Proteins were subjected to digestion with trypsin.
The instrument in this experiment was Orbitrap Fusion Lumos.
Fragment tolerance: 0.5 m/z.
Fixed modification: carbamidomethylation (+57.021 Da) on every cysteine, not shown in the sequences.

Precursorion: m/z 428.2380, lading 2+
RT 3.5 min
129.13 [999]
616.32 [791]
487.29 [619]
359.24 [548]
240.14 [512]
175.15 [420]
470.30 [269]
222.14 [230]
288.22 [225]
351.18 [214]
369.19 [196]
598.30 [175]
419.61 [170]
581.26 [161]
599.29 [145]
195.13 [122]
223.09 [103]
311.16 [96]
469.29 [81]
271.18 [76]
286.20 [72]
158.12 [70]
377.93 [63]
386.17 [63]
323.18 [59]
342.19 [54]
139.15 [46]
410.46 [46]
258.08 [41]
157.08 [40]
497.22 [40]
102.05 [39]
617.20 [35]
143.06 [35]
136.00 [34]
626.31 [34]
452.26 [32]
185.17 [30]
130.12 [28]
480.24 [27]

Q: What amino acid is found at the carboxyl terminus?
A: Residue: arginine (R).

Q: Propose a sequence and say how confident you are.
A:
1. (-17.03)-QKEQALR	confident, 99%

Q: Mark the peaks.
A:
y1-H2O+	157.08
y1-NH3+	158.12
y1+	175.15
b2-H2O+	222.14
b2+	240.14
y2-NH3+	271.18
y2+	288.22
y3-NH3+	342.19
b3-H2O+	351.18
y3+	359.24
b3+	369.19
a4+ or y4-H2O+	469.29
y4-NH3+	470.30
b4-NH3+	480.24
y4+	487.29
b4+	497.22
y5-H2O+	598.30
y5+	616.32
y5+ iso1	617.20

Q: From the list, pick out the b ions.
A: b2, b3 and b4.